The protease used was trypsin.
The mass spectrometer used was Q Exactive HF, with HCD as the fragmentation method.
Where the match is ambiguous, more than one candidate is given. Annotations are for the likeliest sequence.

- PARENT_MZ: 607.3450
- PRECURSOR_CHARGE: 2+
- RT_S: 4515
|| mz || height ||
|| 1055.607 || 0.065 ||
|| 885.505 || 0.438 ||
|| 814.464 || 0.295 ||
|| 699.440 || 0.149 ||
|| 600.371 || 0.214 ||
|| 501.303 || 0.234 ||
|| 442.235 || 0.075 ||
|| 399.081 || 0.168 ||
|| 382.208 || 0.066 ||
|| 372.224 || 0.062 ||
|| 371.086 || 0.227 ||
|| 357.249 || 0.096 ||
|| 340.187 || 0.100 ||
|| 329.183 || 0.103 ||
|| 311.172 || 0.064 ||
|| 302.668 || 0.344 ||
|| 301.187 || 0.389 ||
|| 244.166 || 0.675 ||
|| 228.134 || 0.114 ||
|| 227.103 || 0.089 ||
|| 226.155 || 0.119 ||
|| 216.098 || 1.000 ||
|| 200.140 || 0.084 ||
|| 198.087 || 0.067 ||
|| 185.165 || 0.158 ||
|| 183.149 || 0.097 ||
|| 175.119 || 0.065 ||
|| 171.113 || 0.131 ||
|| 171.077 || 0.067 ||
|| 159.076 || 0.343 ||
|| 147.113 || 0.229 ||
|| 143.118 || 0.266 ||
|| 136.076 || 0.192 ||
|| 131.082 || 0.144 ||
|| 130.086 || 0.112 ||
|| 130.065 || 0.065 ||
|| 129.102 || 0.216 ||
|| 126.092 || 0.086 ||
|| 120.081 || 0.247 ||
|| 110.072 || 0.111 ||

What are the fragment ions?
y1-H2O+ = 129.10 | y1-NH3+ = 130.09 | a2+ = 131.08 | int(GL-CO) = 143.12 | y1+ = 147.11 | b2+ = 159.08 | int(GL) = 171.11 | b3-H2O+ = 198.09 | b3+ = 216.10 | y2-H2O+ = 226.16 | int(GGL) = 228.13 | y2+ = 244.17 | a4+ = 301.19 | b4-H2O+ = 311.17 | b4+ = 329.18 | y3+ = 357.25 | b5-H2O+ = 382.21 | y5+ = 501.30 | y6+ = 600.37 | y7+ = 699.44 | y8+ = 814.46 | y9+ = 885.51 | y11+ = 1055.61

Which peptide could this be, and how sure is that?
TGGLADVVGSLPK
Confidence in the match: almost certain

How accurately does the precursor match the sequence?
Calculation gives m/z 607.3430, hence an error of +3.3 ppm.

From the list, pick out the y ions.
y1, y2, y3, y5, y6, y7, y8, y9 and y11.